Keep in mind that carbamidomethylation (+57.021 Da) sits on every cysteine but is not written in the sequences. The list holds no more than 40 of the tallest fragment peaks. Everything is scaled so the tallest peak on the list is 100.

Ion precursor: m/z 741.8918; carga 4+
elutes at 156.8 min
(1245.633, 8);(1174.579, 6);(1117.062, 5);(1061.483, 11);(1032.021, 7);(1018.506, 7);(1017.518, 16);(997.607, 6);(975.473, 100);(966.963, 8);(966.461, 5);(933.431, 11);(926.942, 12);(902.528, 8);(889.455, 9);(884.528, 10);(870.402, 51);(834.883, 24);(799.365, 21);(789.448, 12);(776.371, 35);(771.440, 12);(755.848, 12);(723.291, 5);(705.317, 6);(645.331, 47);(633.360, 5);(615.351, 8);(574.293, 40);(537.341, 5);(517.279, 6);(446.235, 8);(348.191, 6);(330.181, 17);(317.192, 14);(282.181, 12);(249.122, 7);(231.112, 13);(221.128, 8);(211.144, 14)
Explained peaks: 317.192 (y3), 446.235 (y4), 574.293 (y6), 645.331 (y7), 776.371 (y8), 889.455 (y9), 1017.518 (y10), 1245.633 (y12), 755.848 (y15^2), 799.365 (y16^2), 834.883 (y17^2), 870.402 (y18^2), 926.942 (y19^2), 975.473 (y20^2), 1032.021 (y21^2), 1117.062 (y23^2), 249.122 (b2), 348.191 (b3), 633.360 (b6), 789.448 (b8), 902.528 (b9), 966.461 (y20-H2O^2), 966.963 (y20-NH3^2), 231.112 (b2-H2O), 330.181 (b3-H2O), 615.351 (b6-H2O), 771.440 (b8-H2O), 884.528 (b9-H2O), 997.607 (b10-H2O), 221.128 (a2), 211.144 (internal LP), 282.181 (internal PIA)
Assignment: FTVLTAVGLLPIAASGADLDQLMAGAEAAR and a sodium ion in place of a proton (+21.982 Da), position not fixed by the fragments (prob. 0.90)
Protein's organism: Streptococcus mutans

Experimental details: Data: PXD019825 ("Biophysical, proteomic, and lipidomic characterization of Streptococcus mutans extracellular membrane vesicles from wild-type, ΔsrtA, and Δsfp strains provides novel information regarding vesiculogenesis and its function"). Material from Streptococcus mutans serotype C was analysed. Experimental condition: material: cytoplasmic membrane; medium: Terleckyj defined medium; genotype: srtA deletion. The proteins underwent trypsin digestion. Instrument: Q Exactive HF.